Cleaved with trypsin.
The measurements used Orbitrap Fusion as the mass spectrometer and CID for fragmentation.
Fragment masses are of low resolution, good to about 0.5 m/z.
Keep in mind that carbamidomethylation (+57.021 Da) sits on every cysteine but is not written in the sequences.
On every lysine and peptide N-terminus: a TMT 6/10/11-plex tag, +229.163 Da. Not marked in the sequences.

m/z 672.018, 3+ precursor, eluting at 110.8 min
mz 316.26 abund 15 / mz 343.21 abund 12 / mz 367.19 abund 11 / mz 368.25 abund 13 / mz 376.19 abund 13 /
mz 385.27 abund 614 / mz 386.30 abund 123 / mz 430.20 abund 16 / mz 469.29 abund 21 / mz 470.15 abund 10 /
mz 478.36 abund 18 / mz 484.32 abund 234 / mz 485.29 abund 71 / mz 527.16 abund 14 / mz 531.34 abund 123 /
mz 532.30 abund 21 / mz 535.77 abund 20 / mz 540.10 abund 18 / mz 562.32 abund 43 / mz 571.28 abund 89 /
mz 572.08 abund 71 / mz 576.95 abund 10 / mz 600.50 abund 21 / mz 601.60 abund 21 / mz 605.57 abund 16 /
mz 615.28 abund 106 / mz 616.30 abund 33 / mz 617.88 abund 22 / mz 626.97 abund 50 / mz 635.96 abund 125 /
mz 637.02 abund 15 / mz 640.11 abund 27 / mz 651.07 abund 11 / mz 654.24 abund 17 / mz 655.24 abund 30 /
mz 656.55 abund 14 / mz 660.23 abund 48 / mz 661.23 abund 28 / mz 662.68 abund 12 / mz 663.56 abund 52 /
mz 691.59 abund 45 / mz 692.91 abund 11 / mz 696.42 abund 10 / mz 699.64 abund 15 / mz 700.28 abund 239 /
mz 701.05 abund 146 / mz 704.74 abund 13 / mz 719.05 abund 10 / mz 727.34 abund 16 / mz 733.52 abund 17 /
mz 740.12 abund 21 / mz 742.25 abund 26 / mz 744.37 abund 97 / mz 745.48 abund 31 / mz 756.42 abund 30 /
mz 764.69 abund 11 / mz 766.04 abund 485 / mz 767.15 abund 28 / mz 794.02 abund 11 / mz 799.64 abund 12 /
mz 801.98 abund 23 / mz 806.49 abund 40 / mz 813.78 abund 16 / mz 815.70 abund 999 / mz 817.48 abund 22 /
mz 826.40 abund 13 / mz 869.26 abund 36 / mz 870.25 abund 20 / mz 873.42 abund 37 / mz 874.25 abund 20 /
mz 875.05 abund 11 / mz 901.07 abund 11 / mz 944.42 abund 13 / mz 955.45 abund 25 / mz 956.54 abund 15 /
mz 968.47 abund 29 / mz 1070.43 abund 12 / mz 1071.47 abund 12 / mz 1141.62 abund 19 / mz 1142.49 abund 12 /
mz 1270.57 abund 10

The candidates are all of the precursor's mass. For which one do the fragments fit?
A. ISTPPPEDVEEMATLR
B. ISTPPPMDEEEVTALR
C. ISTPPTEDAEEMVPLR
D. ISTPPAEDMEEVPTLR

Option C, ISTPPTEDAEEMVPLR.

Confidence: 99%
Assignments:
  815.70 b(13)++
  385.27 y(3)+
  766.04 b(12)++
  700.28 b(11)++
  484.32 y(4)+
  635.96 b(10)++
  531.34 b(3)+
  386.30 y(3)+ isotope
  615.28 y(5)+
  744.37 y(6)+
  571.28 b(9)++
  485.29 y(4)+ isotope
  626.97 b(10)-H2O++
  562.32 b(9)-H2O++
  806.49 b(13)-H2O++
  873.42 y(7)+
  616.30 y(5)+ isotope
  745.48 y(6)+ isotope
  742.25 y(13)++
  955.45 b(7)+
  532.30 b(3)+ isotope
  535.77 b(8)++
  874.25 y(7)+ isotope
  956.54 b(7)+ isotope